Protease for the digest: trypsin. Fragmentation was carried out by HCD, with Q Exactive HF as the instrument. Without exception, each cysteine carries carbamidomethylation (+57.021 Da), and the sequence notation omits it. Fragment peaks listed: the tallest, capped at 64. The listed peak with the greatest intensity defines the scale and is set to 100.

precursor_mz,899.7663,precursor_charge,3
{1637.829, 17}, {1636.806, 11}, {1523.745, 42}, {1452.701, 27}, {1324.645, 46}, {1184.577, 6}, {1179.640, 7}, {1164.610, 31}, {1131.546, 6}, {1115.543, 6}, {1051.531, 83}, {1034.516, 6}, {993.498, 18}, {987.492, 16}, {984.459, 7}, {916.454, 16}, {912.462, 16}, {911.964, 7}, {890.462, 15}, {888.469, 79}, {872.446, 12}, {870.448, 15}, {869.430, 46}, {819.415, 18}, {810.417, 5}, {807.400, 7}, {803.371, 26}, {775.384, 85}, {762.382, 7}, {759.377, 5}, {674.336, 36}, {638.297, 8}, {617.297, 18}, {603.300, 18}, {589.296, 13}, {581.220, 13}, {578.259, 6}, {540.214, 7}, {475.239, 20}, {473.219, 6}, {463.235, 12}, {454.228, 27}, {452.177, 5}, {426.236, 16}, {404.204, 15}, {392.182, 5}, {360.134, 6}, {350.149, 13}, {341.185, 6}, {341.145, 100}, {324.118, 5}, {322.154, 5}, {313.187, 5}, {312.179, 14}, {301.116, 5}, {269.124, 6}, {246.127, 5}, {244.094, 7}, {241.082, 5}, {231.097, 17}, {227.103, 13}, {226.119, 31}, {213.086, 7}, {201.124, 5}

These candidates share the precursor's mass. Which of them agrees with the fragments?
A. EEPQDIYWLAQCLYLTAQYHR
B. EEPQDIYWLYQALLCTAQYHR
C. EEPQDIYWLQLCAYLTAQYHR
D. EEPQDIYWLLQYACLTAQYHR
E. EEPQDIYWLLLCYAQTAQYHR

EEPQDIYWLAQCLYLTAQYHR (A). Count the b and y ions that match: 15 for A, 10 for B, 12 for C, 11 for D and 10 for E.

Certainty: 0.99
What each peak is:
y2	312.179
y3	475.239
y4	603.300
y5	674.336
y6	775.384
y7	888.469
y8	1051.531
y9	1164.610
y10	1324.645
y11	1452.701
y12	1523.745
y12^2+	762.382
y13	1636.806
y14^2+	911.964
y15^2+	993.498
y7-18	870.448
y8-17	1034.516
b2-18	241.082
b5-18	581.220
a2	231.097
internal-PQ	226.119
internal-EP	227.103
internal-QD	244.094
internal-LAQ	313.187
internal-YW-28	322.154
internal-PQD	341.145
internal-YW	350.149
internal-AQC	360.134
internal-DIY	392.182
internal-PQDI	454.228
internal-IYW	463.235
internal-LAQC	473.219
internal-DIYW	578.259
internal-PQDIY	617.297
internal-PQDIYW	803.371
y14^2+ isotope	912.462